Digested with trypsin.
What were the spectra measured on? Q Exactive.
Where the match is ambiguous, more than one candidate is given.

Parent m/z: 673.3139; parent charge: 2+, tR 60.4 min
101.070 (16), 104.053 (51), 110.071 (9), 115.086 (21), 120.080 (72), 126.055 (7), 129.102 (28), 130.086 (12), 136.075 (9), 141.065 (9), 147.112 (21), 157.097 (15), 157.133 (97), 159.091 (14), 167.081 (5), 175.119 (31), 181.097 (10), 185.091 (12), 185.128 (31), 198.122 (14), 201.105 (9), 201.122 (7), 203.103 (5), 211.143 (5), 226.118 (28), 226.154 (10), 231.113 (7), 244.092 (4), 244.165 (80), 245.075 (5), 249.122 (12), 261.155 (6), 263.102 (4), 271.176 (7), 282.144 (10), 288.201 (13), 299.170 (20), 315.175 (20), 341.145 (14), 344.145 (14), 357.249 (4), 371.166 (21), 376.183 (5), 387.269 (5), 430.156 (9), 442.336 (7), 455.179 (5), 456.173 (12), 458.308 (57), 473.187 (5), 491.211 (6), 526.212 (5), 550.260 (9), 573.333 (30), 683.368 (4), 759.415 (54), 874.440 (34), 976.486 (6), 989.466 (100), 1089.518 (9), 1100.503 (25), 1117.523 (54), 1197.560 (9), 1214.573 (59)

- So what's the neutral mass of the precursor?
  A neutral mass of 1344.613 Da follows from (m/z − 1.00728) × 2.

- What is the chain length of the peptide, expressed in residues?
  11 residues in total.

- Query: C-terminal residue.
  Arginine [R].

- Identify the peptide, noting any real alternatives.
  MPQDDWDAVLR - 99%

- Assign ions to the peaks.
  989.466 [y8], 1214.573 [y10], 458.308 [y4], 1117.523 [y9], 759.415 [y6], 104.053 [imm(M)], 874.440 [y7], 175.119 [y1], 573.333 [y5], 226.118 [int(PQ)], 1100.503 [y9-17], 101.070 [imm(Q)], 159.091 [imm(W)], 341.145 [int(PQD)], 198.122 [int(PQ-28)], 288.201 [y2], 456.173 [int(PQDD)], 550.260 [y9-18(2+)], 201.105 [a2], 1197.560 [y10-17], 271.176 [y2-17], 387.269 [y3], 244.092 [int(QD)]

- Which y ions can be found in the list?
  y1, y2, y3, y4, y5, y6, y7, y8, y9 and y10.

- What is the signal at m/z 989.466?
  The ion observed at m/z 989.466 is y8. It represents the last 8 residues (DDWDAVLR), charge 1+.

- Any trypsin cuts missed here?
  Missed cleavages: none.

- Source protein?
  3-oxoacyl-[acyl-carrier-protein] reductase (HMPREF9195_00446, A0AA87NNC8, Treponema medium), residues 102 to 112.